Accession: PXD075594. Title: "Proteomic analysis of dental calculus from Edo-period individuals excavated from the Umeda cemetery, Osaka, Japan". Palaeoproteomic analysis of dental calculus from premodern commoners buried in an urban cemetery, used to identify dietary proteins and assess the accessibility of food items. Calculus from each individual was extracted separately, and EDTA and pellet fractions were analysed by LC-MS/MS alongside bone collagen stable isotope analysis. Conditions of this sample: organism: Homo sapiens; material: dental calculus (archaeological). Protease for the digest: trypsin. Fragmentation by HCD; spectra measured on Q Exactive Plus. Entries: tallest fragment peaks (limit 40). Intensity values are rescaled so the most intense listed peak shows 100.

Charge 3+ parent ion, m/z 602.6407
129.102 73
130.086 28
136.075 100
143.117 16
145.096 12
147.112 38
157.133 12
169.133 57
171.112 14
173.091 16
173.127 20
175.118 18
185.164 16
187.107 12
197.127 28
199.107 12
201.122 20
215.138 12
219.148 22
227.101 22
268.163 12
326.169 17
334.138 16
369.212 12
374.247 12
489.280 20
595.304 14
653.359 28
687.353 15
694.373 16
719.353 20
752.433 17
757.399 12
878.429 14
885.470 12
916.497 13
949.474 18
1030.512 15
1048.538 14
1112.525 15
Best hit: PVATPEVYAQ[+0.9840]M[+15.9949]IDRAK
Match probability: 70%
Not ruled out: PVATPEVYAQ[+0.9840]M[+15.9949]LDRAK (confidence 25%)
I/L variants: identical fragment masses.
Observed mass: 1804.900 Da
Marked peaks, assuming the first:
129.10 y1-H2O
130.09 y1-NH3
136.08 imm(Y)
143.12 internal VA-CO
145.10 internal AT-CO
147.11 y1
169.13 a2
171.11 internal VA
173.09 internal AT
197.13 b2
199.11 internal TP
201.12 y2-NH3
227.10 internal PE
268.16 b3
326.17 internal PEV
369.21 b4
374.25 y3
489.28 y4
595.30 b6
687.35 y12-CH4SO++
694.37 b7
719.35 y12++
878.43 y7
885.47 y8-CH4SO
949.47 y8
1048.54 y9-CH4SO
1112.53 y9